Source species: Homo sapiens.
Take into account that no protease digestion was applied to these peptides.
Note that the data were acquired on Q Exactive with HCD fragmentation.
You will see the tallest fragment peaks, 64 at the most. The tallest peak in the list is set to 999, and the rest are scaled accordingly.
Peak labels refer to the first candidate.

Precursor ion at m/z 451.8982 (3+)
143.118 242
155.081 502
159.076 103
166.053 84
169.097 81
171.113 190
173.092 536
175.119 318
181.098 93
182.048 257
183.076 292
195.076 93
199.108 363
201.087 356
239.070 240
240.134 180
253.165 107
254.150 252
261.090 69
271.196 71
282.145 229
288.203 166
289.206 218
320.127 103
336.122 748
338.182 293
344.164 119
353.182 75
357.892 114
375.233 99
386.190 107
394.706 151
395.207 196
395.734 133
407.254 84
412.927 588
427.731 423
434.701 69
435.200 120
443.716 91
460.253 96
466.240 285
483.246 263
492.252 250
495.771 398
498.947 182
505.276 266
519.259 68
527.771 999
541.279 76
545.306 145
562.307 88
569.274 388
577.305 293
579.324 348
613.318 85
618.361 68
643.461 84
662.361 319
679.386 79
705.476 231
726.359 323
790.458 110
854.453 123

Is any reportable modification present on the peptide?
Yes, it has oxidation on M7.

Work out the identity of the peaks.
y1 +R 175.12, y2 +Y 338.18, y3 +Q 466.24, y4 +L 579.32, y5 +M(ox) 726.36, y6 +K 854.45, y6^2 427.73, y7^2 +E 492.25, y8^2 +A 527.77, y9^2 +V 577.31, b2 +EA 201.09, y5-64 662.36, y6-64 790.46, y6-64^2 395.73, y7-64^2 460.25, y7-18^2 483.25, y8-64^2 495.77, y8-17^2 519.26, y9-64^2 545.31, b2-18 183.08, b3-18 282.15, b4-18 353.18, a2 173.09

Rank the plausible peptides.
EAVAEKM(ox)LQYR (confidence 0.99)

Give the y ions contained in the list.
y1, y2, y3, y4, y5, y6, y7, y8 and y9.

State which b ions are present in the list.
b2.

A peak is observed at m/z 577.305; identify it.
The signal at m/z 577.305 corresponds to y9^2, namely the last 9 residues (VAEKMLQYR), charge 2+.

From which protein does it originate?
StAR-related lipid transfer protein 5 (STARD5, Q9NSY2), residues 11 to 21.